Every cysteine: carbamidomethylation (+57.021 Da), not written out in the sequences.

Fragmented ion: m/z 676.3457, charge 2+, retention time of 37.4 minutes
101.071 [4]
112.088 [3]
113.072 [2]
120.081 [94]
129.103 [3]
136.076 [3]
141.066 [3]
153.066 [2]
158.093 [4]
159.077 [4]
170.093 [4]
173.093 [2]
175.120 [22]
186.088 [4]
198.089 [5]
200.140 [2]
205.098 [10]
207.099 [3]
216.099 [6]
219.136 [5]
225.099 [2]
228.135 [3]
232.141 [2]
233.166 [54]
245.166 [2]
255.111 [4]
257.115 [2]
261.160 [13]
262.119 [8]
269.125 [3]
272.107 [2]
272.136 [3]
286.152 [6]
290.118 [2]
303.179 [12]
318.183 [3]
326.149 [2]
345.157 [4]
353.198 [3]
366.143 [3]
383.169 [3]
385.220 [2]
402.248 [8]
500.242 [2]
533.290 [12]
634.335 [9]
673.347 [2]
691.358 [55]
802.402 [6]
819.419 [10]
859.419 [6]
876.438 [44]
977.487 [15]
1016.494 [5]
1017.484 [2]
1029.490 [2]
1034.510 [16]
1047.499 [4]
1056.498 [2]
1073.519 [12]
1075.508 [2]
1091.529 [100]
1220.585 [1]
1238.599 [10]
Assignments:
175.120: y1 +R
303.179: y2 +Q
402.248: y3 +V
533.290: y4 +M
634.335: y5 +T
691.358: y6 +G
819.419: y7 +Q
876.438: y8 +G
977.487: y9 +T
1034.510: y10 +G
1091.529: y11 +G
1238.599: y12 +F
261.160: b2 +LF
318.183: b3 +G
158.093: y1-17
286.152: y2-17
385.220: y3-17
673.347: y6-18
859.419: y8-17
1016.494: y10-18
1017.484: y10-17
1073.519: y11-18
1220.585: y12-18
233.166: a2
141.066: int GT-18
159.077: int GT
186.088: int GQ
198.089: int GGT-18
200.140: int VQ-28
205.098: int FG
216.099: int GGT
228.135: int VQ
262.119: int FGG
272.107: int GTM-18
290.118: int GTM
101.071: Imm-Q
112.088: Imm-R-17
120.081: Imm-F
Peptide call: LFGGTGQGTMVQR (secure, 99%)
Matched intensity: 88%; Backbone bonds with an ion: 12 of 12; From protein: Flagellar motor switch protein FliM (HMPREF9195_01568, A0AA87NQV9); Protein positions: 131-143

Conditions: Comparative genomics of bovine digital dermatitis treponemes, human treponemes and a bovine gastrointestinal treponeme, supported by shotgun proteomics of the sequenced strains grown in routine culture. Proteomes were used to confirm expression of genes unique to bovine strains, such as the phosphate utilisation cluster and the mannuronic acid sugar pathway. Proteins were subjected to digestion with trypsin. The peptides were measured on Q Exactive.